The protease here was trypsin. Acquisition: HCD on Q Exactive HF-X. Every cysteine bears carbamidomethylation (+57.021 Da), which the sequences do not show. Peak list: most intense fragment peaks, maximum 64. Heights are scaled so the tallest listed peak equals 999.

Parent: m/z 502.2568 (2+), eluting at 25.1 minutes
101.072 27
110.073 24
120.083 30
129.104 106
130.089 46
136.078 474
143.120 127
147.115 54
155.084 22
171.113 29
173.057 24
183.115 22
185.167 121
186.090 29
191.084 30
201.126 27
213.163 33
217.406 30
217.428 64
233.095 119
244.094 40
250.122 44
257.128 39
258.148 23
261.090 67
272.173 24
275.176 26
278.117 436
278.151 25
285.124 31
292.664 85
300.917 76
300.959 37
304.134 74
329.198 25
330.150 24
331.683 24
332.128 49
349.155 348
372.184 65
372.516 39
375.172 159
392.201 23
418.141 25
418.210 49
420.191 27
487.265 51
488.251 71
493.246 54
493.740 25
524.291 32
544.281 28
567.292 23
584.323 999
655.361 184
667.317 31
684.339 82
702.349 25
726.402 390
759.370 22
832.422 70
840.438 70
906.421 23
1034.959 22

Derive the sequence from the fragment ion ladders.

At charge 2+, a precursor m/z of 502.2568 gives a neutral mass of 1002.499 Da.

Series: y; read from: C-terminus; start: water plus a proton (19.018):
y2 272.173: +253.155 = a gap consistent with P + R
y3 329.198: +57.025 = G
y5 487.265: +158.067 = a gap consistent with A + S, or G + T
y6 584.323: +97.058 = P
y7 655.361: +71.038 = A
y8 726.402: +71.041 = A
y9 840.438: +114.036 = N
Whole peptide (MH+) minus the last y ion: 163.07 = Y

b ladder (N-terminus first), start = proton (1.007):
b2 278.117: +277.110 = a gap consistent with N + Y
b3 349.155: +71.038 = A
b4 420.191: +71.036 = A

From these steps alone: YNAAP[158.067]G[253.155].

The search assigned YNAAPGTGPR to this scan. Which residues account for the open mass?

GT accounts for the 158.067 gap (calc. 158.069).
PR accounts for the 253.155 gap (calc. 253.154).
Whole peptide: calculated 1002.488 Da, measured 1002.499.

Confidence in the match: 99%
Fragment annotation: 136.078: immonium Y, 155.084: internal PG, 186.090: internal NA, 250.122: a2, 257.128: internal NAA, 261.090: b2-NH3, 272.173: y2, 278.117: b2, 292.664: y6++, 329.198: y3, 332.128: b3-NH3, 349.155: b3, 420.191: b4, 487.265: y5, 493.246: precursor-H2O++, 493.740: precursor-NH3++, 567.292: y6-NH3, 584.323: y6, 655.361: y7, 726.402: y8, 840.438: y9